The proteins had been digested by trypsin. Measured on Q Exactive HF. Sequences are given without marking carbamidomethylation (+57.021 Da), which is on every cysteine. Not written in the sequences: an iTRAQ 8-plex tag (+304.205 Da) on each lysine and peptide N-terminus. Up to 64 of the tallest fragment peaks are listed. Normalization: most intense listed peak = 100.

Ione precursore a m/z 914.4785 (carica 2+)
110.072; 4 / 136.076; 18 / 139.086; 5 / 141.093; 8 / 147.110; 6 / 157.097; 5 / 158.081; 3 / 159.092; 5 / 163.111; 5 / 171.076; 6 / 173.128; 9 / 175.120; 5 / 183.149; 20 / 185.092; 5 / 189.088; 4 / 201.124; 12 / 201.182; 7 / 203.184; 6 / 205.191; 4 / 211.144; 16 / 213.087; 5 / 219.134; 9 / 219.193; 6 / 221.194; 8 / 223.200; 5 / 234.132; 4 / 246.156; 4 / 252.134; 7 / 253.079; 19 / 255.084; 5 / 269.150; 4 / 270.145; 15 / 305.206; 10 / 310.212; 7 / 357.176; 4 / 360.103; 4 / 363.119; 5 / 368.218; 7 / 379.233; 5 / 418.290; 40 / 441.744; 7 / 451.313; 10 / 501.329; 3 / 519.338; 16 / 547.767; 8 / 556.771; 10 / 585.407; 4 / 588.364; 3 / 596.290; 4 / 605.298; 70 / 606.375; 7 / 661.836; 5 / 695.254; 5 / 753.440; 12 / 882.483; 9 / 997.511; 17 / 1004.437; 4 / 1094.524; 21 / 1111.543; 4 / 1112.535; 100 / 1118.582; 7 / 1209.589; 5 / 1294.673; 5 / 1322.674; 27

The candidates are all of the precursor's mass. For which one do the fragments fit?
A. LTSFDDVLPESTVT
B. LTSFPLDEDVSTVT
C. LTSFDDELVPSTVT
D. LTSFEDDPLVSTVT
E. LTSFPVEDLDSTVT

Best fit: D

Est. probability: 0.99
Peak annotations: 171.08 internal-TS-18 | 183.15 internal-PL-28 | 185.09 internal-DP-28 | 189.09 internal-TS | 201.12 y2-18 | 211.14 internal-PL | 213.09 internal-DP | 219.13 y2 | 310.21 internal-PLV | 360.10 internal-EDD | 418.29 b1 | 501.33 b2-18 | 519.34 b2 | 588.36 b3-18 | 606.38 b3 | 753.44 b4 | 882.48 b5 | 997.51 b6 | 1094.52 b7-18 | 1112.54 b7 | 1209.59 b8 | 1294.67 a9 | 1322.67 b9